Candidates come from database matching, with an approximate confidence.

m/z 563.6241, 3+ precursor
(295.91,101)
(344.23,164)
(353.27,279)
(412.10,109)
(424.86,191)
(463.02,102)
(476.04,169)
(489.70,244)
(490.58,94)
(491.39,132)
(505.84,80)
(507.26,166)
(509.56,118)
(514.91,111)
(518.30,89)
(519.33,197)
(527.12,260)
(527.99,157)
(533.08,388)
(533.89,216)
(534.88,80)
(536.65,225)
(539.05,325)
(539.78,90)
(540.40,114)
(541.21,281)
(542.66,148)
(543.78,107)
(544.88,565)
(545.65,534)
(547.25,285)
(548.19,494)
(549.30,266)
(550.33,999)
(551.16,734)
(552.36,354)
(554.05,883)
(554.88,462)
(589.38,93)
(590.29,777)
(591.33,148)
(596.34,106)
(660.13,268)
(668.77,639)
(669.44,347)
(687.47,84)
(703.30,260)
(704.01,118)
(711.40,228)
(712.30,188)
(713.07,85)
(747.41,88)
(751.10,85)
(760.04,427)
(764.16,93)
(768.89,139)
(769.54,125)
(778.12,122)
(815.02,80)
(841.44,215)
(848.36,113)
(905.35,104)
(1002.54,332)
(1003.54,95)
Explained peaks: 353.27 y3; 596.34 y5; 711.40 y6; 848.36 y7; 424.86 y7²⁺; 905.35 y8; 1002.54 y9; 550.33 y10²⁺; 764.16 y14²⁺; 519.33 b4; 590.29 b5; 295.91 b5²⁺; 687.47 b6; 344.23 b6²⁺; 841.44 b8; 489.70 b9²⁺; 547.25 b10²⁺; 668.77 b12²⁺; 768.89 b14²⁺; 760.04 b14-H2O²⁺; 591.33 b5 iso1; 1003.54 y9 iso1
Match: R(+6)PMQAPPGHDQDSLK(+6)
Confidence: firm, 99%
Could also be: none
Mods: a heavy SILAC label on R1 and a heavy SILAC label on K15
Monoisotopic mass: 1687.8503 Da
Precursor error: +0.1 ppm
Share of listed intensity explained: 38%
Backbone bonds with an ion: 10 of 14
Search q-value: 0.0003
Protein: Golgi-associated PDZ and coiled-coil motif-containing protein (Gopc, Q8BH60)
Position in protein: 265-279
Protein's organism: Mus musculus
Stretches of unproven order: P2-Q4, Q11-D12, S13-L14

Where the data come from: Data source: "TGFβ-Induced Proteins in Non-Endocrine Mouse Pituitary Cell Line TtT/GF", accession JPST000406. Sample: Mus musculus. Experimental condition: strain: TtT/GF; material: cultured cells; silac mix: vehicle (light) and TGFβ (heavy); fraction: fraction 15. Cleaved with trypsin. For these measurements the instrument was LTQ Orbitrap. Fragments were measured at unit resolution, so match them within 0.5 m/z.